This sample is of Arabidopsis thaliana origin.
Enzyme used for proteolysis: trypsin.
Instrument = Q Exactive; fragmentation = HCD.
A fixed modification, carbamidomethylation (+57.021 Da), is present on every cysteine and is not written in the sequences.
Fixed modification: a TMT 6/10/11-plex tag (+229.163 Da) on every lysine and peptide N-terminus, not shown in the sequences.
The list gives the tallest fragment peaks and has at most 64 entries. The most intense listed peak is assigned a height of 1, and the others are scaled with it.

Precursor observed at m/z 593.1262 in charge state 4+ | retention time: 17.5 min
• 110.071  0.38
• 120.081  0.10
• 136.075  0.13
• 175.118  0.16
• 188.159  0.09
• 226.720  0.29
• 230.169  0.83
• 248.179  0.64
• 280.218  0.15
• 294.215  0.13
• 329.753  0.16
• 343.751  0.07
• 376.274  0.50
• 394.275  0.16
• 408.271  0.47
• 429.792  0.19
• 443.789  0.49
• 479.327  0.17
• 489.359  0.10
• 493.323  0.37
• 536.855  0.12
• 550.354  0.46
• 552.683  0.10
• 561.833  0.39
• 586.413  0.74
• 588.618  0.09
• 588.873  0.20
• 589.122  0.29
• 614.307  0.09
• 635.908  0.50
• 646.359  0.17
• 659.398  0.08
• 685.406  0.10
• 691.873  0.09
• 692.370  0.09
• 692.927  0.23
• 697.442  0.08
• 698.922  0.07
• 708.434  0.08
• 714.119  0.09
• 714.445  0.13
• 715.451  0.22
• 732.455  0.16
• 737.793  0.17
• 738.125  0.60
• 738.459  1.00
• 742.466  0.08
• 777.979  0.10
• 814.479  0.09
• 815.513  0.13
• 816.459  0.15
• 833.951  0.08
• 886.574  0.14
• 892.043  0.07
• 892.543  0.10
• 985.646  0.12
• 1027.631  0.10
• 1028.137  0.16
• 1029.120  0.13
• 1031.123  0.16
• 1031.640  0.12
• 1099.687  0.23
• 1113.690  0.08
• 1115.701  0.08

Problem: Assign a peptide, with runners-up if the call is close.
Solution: KVEAVNPTKEPLK (99%)

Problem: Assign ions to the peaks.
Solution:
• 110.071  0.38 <n/a>
• 120.081  0.10 <n/a>
• 136.075  0.13 <n/a>
• 175.118  0.16 <n/a>
• 188.159  0.09 <n/a>
• 226.720  0.29 <n/a>
• 230.169  0.83 <tag ion>
• 248.179  0.64 <n/a>
• 280.218  0.15 <n/a>
• 294.215  0.13 <b(1)++>
• 329.753  0.16 <n/a>
• 343.751  0.07 <b(2)++>
• 376.274  0.50 <y(1)+>
• 394.275  0.16 <n/a>
• 408.271  0.47 <b(3)++>
• 429.792  0.19 <n/a>
• 443.789  0.49 <b(4)++>
• 479.327  0.17 <n/a>
• 489.359  0.10 <y(2)+>
• 493.323  0.37 <b(5)++>
• 536.855  0.12 <y(5)++>
• 550.354  0.46 <b(6)++>
• 552.683  0.10 <n/a>
• 561.833  0.39 <n/a>
• 586.413  0.74 <y(3)+>
• 588.618  0.09 <precursor-H2O++++>
• 588.873  0.20 <precursor-NH3++++>
• 589.122  0.29 <precursor-NH3++++ isotope>
• 614.307  0.09 <n/a>
• 635.908  0.50 <y(7)++>
• 646.359  0.17 <n/a>
• 659.398  0.08 <n/a>
• 685.406  0.10 <int(PTKE)>
• 691.873  0.09 <n/a>
• 692.370  0.09 <n/a>
• 692.927  0.23 <y(8)++>
• 697.442  0.08 <y(4)-H2O+>
• 698.922  0.07 <n/a>
• 708.434  0.08 <n/a>
• 714.119  0.09 <n/a>
• 714.445  0.13 <n/a>
• 715.451  0.22 <y(4)+>
• 732.455  0.16 <n/a>
• 737.793  0.17 <n/a>
• 738.125  0.60 <n/a>
• 738.459  1.00 <n/a>
• 742.466  0.08 <y(9)++>
• 777.979  0.10 <y(10)++>
• 814.479  0.09 <n/a>
• 815.513  0.13 <n/a>
• 816.459  0.15 <n/a>
• 833.951  0.08 <n/a>
• 886.574  0.14 <b(4)+>
• 892.043  0.07 <y(12)++>
• 892.543  0.10 <b(10)++>
• 985.646  0.12 <b(5)+>
• 1027.631  0.10 <n/a>
• 1028.137  0.16 <n/a>
• 1029.120  0.13 <n/a>
• 1031.123  0.16 <n/a>
• 1031.640  0.12 <n/a>
• 1099.687  0.23 <b(6)+>
• 1113.690  0.08 <n/a>
• 1115.701  0.08 <n/a>

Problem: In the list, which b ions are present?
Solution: b1, b2, b3, b4, b5, b6 and b10.

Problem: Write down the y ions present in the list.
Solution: y1, y2, y3, y4, y5, y7, y8, y9, y10 and y12.